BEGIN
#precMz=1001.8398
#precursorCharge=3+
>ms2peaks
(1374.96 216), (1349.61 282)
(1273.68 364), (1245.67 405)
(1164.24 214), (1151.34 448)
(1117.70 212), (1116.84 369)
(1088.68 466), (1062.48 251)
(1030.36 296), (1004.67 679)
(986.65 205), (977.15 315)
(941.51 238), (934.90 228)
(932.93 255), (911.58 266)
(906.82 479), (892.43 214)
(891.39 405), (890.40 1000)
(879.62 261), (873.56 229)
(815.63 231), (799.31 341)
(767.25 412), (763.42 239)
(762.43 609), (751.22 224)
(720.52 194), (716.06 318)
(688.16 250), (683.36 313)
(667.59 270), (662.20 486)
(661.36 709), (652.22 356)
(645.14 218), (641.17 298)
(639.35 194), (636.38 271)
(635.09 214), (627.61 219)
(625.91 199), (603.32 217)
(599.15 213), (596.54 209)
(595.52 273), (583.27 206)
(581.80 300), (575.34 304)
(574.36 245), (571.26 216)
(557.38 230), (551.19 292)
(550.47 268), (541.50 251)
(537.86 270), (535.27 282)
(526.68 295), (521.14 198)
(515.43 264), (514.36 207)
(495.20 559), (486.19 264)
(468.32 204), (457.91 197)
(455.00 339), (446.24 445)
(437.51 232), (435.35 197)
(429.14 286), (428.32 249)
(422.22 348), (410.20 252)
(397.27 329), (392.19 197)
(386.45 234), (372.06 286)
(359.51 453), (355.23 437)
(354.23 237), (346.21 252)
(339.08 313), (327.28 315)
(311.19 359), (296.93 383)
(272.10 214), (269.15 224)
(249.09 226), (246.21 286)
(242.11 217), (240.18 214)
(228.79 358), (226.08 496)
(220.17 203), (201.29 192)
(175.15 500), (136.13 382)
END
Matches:
1. ASQPAADGTPAGLGATVYEEILQTSQSIAR selected as M+1 | 0.90
PTMs: none | Elemental formula: C128H208N36O47 | Bonds covered: 10 of 29 | Protein's organism: Rattus norvegicus | Precursor neutral mass: 3002.498 Da (M+1 peak) | Order not fixed by the main ion series: A1-T9, P10-E19, S27-I28
Fragment assignments: 136.13 (immonium Y); 175.15 (y1); 246.21 (y2); 269.15 (b3-H2O); 446.24 (y4); 574.36 (y5); 661.36 (y6); 762.43 (y7); 763.42 (y7 13C); 799.31 (b9); 879.62 (b19++); 890.40 (y8); 891.39 (y8 13C); 934.90 (b20-H2O++); 1116.84 (y10); 1117.70 (y10 13C); 1245.67 (y11)

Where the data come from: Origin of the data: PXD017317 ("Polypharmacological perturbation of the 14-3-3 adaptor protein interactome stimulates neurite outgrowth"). The sample was taken from Rattus norvegicus. Recorded for this sample: material: cortical neuron lysate; time: 7 days in vitro; extract: GST-14-3-3 epsilon pull-down. The proteins underwent trypsin digestion. The instrument used was Orbitrap Fusion. MS2 resolution: low (0.5 m/z tolerance).